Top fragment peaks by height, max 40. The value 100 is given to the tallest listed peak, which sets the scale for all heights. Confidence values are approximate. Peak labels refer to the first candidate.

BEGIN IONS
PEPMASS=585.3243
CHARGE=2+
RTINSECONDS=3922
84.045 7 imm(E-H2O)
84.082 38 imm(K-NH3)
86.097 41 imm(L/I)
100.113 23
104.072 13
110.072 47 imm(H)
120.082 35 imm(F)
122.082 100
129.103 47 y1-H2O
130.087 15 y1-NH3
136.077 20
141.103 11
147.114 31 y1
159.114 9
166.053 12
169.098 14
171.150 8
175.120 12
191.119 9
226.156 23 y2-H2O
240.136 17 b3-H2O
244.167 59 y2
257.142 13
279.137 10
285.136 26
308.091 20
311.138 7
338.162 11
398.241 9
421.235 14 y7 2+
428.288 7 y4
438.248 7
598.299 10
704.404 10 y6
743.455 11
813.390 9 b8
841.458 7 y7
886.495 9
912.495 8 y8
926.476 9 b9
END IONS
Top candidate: ASVAHFEALPK 0.99
PTMs: none
Chemical formula: C54H84N14O15
Monoisotopic mass: 1168.6241 Da
Precursor mass error: +8.5 ppm
Explained intensity: 54%
Bonds covered: 7 of 10
From protein: Putative cytochrome b-c1 complex subunit 2 mitochondrial-like protein (A0A4D5S0W0)
Location: 27-37
Observed mass: 1168.634 Da
Residues whose order the peaks leave open: A1-V3, F6-E7

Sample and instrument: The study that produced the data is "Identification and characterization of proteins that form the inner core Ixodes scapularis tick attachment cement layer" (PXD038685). The study covers Ixodes scapularis and Oryctolagus cuniculus. Digested with trypsin. Spectra from Q Exactive HF.